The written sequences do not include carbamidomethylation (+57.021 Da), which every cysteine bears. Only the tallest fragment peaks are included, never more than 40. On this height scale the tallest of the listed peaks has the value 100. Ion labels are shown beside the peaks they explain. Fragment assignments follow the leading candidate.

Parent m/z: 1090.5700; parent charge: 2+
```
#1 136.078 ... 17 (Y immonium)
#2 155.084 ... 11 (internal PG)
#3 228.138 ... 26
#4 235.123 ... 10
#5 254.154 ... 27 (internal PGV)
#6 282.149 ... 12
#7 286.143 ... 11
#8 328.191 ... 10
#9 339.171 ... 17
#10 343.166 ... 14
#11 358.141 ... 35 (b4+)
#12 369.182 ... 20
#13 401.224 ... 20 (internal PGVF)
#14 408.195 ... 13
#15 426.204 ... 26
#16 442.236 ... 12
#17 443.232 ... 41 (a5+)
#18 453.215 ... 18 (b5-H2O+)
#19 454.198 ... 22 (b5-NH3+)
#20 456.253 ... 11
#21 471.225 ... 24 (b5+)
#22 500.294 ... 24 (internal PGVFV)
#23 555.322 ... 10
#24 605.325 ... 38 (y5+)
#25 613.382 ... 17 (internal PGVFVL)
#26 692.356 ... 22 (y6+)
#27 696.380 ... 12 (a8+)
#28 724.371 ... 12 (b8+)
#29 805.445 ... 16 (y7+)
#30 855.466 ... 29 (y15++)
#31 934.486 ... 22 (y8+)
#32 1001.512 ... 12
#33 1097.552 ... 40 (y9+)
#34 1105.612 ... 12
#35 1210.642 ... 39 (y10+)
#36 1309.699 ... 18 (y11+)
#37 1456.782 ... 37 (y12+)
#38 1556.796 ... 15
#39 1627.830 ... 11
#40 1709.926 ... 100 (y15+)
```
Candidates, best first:
- GDQGLPGVFVLYELSPMMVK (confident)
Modified residues: none
Chemical formula: C100H158N22O28S2
Monoisotopic mass: 2179.1057 Da
Error: +9.0 ppm
Bonds covered: 10 of 19
Protein match: Endoplasmic reticulum-Golgi intermediate compartment protein 3 (ERGIC3, Q9Y282)
Location: 314-333
Observed mass: 2179.125 Da

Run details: The specimen is from Homo sapiens. Fragment ions were generated by HCD.